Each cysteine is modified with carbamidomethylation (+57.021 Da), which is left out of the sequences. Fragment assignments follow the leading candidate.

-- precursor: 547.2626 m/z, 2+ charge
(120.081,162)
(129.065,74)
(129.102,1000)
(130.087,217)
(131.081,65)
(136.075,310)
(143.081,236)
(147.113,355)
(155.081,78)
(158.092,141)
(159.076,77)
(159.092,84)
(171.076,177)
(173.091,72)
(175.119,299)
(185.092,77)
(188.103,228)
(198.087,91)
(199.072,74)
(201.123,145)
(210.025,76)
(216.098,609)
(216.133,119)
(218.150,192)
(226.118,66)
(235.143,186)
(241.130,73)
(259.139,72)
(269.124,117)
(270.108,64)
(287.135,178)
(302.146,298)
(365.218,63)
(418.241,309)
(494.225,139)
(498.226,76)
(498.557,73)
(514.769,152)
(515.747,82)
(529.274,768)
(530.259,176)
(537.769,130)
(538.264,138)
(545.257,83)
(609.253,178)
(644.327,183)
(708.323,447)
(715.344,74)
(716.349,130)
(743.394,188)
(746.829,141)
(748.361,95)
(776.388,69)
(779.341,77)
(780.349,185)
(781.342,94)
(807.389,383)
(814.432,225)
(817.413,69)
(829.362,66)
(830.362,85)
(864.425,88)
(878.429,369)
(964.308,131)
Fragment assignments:
y1-H2O	129.102
y1-NH3	130.087
y1	147.113
a2	188.103
b2-H2O	198.087
b2-NH3	199.072
y2-NH3	201.123
b2	216.098
y2	218.150
a3	259.139
b3-H2O	269.124
b3-NH3	270.108
b3	287.135
y4	494.225
p-H2O^2	538.264
y5-CH4SO	545.257
y5	609.253
y6-CH4SO	644.327
y6	708.323
y7-CH4SO	743.394
y7	807.389
y8-CH4SO	814.432
y8	878.429
Assignment: NTAVVDM[Oxidation]EAK (prob. 99%)
Modifications: oxidation on M7
Formula: C44H76N12O18S
Monoisotopic mass: 1092.5121 Da
Precursor error: -1.4 ppm
Share of listed intensity explained: 49%
Bonds covered: 7 of 9
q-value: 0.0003
From protein: Polyamine-modulated factor 1-binding protein 1 (Pmfbp1, A0A2B4SSS4)
Taxon: Stylophora pistillata
Neutral mass: 1092.511 Da

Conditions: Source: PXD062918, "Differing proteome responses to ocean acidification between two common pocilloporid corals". The sample under study is from Stylophora pistillata. The study asks how two pocilloporid corals, Stylophora pistillata and Pocillopora damicornis, adjust their proteomes to ocean acidification. Colonies were kept for about two months in seawater at control (~480 ppm), moderate (~940 ppm) or high (~2800 ppm) pCO2, and whole-body tissue was analysed by label-free quantitative proteomics with three or more replicates per species and treatment. Tissue lysed in 5% SDS buffer with grinding and sonication, reduced (DTT), alkylated (IAA), ethanol-precipitated, digested with trypsin, C18 SPE desalted; label-free LC-MS/MS on Q Exactive HF (P. damicornis) and Orbitrap Fusion Lumos. Digestion: trypsin. Tandem mass spectra were obtained by HCD.